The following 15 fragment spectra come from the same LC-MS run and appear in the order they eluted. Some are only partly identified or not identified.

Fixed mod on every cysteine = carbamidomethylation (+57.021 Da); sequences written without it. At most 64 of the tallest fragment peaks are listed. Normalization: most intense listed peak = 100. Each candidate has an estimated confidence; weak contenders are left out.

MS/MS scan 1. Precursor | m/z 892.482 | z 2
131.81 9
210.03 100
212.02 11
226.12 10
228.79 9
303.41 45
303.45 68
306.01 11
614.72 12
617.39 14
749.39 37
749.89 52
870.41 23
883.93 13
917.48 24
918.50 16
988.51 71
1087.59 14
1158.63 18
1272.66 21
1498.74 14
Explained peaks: y8 917.48; y9 +A 988.51; y10 +V 1087.59; y11 +A 1158.63; y13 +GG 1272.66; y15++ +PQ 749.39; y15++ M+1 749.89
Potential peptides: {"LATPQGGAVAGTQTQVQR at M+1": 0.90}

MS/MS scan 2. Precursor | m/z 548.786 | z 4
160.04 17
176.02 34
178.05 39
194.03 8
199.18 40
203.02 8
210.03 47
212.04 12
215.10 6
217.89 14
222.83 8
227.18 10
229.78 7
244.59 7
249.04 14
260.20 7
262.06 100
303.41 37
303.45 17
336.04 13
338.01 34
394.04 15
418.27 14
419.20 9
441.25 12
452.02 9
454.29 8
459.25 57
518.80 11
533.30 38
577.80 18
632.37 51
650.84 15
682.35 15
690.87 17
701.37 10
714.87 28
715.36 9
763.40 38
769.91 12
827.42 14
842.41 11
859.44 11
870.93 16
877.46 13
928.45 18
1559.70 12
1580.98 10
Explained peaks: y2 +IK 260.20; y4 +AS 418.27; y5 +D 533.30; y6 +V 632.37; y7 +M 763.40; b5 459.25; b9 877.46; b13++ 650.84; b14++ +Q 714.87; b20+++ 682.35; b5-H2O 441.25; b9-H2O 859.44; b12-H2O++ 577.80; int PPSH 419.20
Potential peptides: {"KSTAAPPSHPPTQQMVDASIK at M+1": 0.90}

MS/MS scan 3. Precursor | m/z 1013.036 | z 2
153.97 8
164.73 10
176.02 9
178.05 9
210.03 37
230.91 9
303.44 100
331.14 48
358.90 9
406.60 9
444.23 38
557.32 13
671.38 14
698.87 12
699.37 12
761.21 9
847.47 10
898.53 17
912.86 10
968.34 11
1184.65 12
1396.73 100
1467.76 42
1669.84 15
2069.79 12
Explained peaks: y6 671.38; y11 1184.65; y13 +PD 1396.73; y13++ 698.87; y14 +A 1467.76; y16++ +LL 847.47; b3 +AMQ 331.14; b4 +L 444.23; b5 +L 557.32; y13++ M+1 699.37
Potential peptides: {"AMQLLAPDAANKEPQSLAR at M+1": 0.90}

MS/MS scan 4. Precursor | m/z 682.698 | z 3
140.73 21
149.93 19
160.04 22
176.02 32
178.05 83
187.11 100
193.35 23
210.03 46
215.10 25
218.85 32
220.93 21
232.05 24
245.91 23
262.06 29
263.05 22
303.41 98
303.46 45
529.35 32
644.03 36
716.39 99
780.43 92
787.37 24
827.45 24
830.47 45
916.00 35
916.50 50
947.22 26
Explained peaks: y5 529.35; y13++ 716.39; y14++ +K 780.43; y17++ +GDV 916.00; b2 +DV 215.10; a2 187.11; y17++ M+1 916.50
Potential peptides: {"DVGDVKFAEIRGNDVGVVR at M+1": 0.60}

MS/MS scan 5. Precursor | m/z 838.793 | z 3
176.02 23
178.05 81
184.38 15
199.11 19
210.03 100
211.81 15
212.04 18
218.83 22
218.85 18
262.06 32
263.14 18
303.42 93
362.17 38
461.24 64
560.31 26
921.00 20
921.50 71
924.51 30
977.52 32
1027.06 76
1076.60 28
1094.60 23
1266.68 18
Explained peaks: y9 924.51; y11 +GI 1094.60; y13 +TA 1266.68; y19++ 921.00; y20++ +L 977.52; y21++ +V 1027.06; y22++ +V 1076.60; b2 +TP 199.11; b3 +Y 362.17; b4 +V 461.24; b5 +V 560.31; int YV 263.14; y19++ M+1 921.50
Potential peptides: {"TPYVVLSGSNKTTAGISGASISKFK at M+1": 0.90}

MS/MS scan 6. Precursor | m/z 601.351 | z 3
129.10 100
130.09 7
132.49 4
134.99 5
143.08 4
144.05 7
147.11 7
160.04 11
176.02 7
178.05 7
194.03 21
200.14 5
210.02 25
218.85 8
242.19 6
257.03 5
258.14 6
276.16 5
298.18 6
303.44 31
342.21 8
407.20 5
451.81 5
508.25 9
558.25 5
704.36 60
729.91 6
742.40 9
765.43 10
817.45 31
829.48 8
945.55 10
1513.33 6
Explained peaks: y1 +K 147.11; y2 +E 276.16; y3 +M 407.20; y4 +T 508.25; y6 +PV 704.36; y7 +L 817.45; y8 +K 945.55; y13++ 729.91; y14++ +A 765.43; y15++ +K 829.48; b2 +AA 143.08; b4 +KA 342.21; b8 742.40; y1-H2O 129.10; y1-NH3 130.09; y2-H2O 258.14; b7-H2O++ 298.18; int AK 200.14; int LK 242.19; int PVTME 558.25
Potential peptides: {"AAKATGIELKLPVTMEK at M+2": 0.99}

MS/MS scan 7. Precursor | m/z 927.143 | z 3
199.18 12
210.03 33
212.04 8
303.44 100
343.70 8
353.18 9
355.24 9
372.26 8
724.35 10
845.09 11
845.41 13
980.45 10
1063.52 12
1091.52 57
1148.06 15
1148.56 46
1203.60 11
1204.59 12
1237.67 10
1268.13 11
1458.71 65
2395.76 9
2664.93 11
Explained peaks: y14 1458.71; y21++ 1091.52; y22++ +L 1148.06; b3 +LLQ 355.24; a2 199.18; y22++ M+1 1148.56
Potential peptides: {"LLQQLGSQNISHPGTESSNPMNAVVR at M+2": 0.60}

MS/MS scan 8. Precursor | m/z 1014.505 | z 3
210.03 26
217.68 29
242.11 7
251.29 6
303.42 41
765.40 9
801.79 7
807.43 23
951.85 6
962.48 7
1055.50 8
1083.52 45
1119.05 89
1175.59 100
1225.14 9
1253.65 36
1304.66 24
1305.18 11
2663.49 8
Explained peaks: y6 765.40; y18++ 962.48; y21++ +GNA 1083.52; y22++ +A 1119.05; y23++ +I 1175.59; y24++ +V 1225.14; y25++ +G 1253.65; b3-H2O 242.11
Potential peptides: {"TSASSTGVIAGNASLSAQITSANADREAFSR at M+1": 0.60}

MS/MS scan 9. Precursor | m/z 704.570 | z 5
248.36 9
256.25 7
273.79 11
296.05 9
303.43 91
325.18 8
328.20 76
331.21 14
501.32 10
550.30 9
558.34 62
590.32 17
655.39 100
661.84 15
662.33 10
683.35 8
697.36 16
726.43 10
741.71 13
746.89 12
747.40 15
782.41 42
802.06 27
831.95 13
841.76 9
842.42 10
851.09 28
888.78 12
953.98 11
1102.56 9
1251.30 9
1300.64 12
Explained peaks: y3 +VGR 331.21; y5 +AV 501.32; y6 +G 558.34; y7 +P 655.39; y7++ 328.20; y8 +A 726.43; b11++ 661.84; b12++ +A 697.36; b13++ +V 746.89; b14++ +A 782.41; b15++ +V 831.95; b22+++ 802.06; b23+++ +F 851.09; b24+++ +L 888.78; b13++ M+1 747.40
Potential peptides: {"KYAHELIMQHAAVAVGADPTHYFLQAPGAVVGR at M+1": 0.90}

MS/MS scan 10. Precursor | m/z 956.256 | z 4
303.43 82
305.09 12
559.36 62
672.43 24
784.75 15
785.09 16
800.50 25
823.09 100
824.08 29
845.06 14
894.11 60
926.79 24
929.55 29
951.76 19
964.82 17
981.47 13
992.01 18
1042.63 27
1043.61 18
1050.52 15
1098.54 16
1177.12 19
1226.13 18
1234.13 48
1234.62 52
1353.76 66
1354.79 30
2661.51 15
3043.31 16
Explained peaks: y5 559.36; y6 +L 672.43; y7 +Q 800.50; y8 +E 929.55; y9 +L 1042.63; y12 +PDV 1353.76; b11 1098.54; b22+++ 784.75; b23++ +D 1234.13; b23+++ 823.09; b26+++ +PDV 926.79
Potential peptides: {"WLRPSGGASGEKSATRKPDQLEDPDVLEQLTLLGR at M+2": 0.50, "WLRPSGGASGEKSATRKPDQ[+0.9840]LEDPDVLEQLTLLGR at M+1": 0.10}
A deamidated peptide is hard to tell from a heavier isotope of the unmodified one.

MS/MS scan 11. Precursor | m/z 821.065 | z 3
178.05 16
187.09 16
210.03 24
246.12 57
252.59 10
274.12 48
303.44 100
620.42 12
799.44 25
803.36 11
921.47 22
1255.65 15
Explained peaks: y7 799.44; y11 1255.65; b2 +SW 274.12; a2 246.12
Potential peptides: {"SWSEETAAAEAAVEDLPNVGEKR at M+2": 0.60}

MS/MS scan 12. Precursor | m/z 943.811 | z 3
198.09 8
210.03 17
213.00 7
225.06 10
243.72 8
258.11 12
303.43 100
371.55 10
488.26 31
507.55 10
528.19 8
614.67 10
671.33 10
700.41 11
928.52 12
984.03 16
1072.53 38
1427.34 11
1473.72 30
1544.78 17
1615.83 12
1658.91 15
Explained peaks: y5 488.26; y7 +LV 700.41; y9 +EV 928.52; y14 1473.72; y15 +A 1544.78; y16 +A 1615.83; y20++ 1072.53; int AGE 258.11; int PFFHAA 671.33
Potential peptides: {"AVAGEASVPFFHAAGPEFDEVLVGQGAR at M+1": 0.90}

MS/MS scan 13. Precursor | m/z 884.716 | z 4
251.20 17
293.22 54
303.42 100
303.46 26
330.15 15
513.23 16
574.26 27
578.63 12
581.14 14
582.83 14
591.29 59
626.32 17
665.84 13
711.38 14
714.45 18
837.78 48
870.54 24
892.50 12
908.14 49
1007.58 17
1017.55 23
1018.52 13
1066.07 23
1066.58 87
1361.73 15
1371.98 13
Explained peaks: y8 714.45; y10 +GV 870.54; y11 +H 1007.58; y17++ 892.50; y19++ +SY 1017.55; y20++ +P 1066.07; b6 513.23; b7 +L 626.32; y20++ M+1 1066.58
Potential peptides: {"SEAGPALSVPGGPPNAPSYLMYQQLHGVGVGVGVVK at M+3": 0.60}

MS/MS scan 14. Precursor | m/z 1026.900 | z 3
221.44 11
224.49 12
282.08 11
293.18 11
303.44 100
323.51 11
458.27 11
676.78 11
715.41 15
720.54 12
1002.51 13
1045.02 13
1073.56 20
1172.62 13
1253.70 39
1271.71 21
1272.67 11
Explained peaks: y4 458.27; y7 +ASV 715.41; y10 +TAD 1002.51; y11 +A 1073.56; y12 +V 1172.62; y13 +V 1271.71; y24++ 1253.70
Potential peptides: {"LVGDTSPINVNVLEN[+0.9840]KLVVATADASVPVSR": 0.15, "LVGDTSPINVN[+0.9840]VLENKLVVATADASVPVSR": 0.15, "LVGDTSPIN[+0.9840]VNVLENKLVVATADASVPVSR": 0.15, "LVGDTSPINVNVLENKLVVATADASVPVSR at M+1": 0.10}
A deamidated peptide is hard to tell from a heavier isotope of the unmodified one.

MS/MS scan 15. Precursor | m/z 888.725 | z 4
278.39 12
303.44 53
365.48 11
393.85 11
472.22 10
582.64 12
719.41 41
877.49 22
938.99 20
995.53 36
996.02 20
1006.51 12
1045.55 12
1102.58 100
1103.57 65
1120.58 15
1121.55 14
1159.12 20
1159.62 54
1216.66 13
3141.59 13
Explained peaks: y6 719.41; y8 +SA 877.49; y9 +E 1006.51; y10 +N 1120.58; b17++ 938.99; b18++ +L 995.53; b20++ +VD 1102.58; b21++ +L 1159.12; b21++ M+1 1159.62
Potential peptides: {"ALELDAERRQQPNQVAGLVDLLNESAPQLSFK at M+2": 0.85, "ALELDAERRQQPNQVAGLVDLLN[+0.9840]ESAPQLSFK at M+1": 0.05}
A deamidated peptide is hard to tell from a heavier isotope of the unmodified one.

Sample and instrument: The sample material stems from Drosophila virilis. Recorded for this sample: treatment: FLAG-only control pull-down; extract: anti-FLAG affinity purification, on-bead tryptic digest. Proteins were proteolysed with trypsin. Recorded with HCD fragmentation (instrument: Q Exactive HF).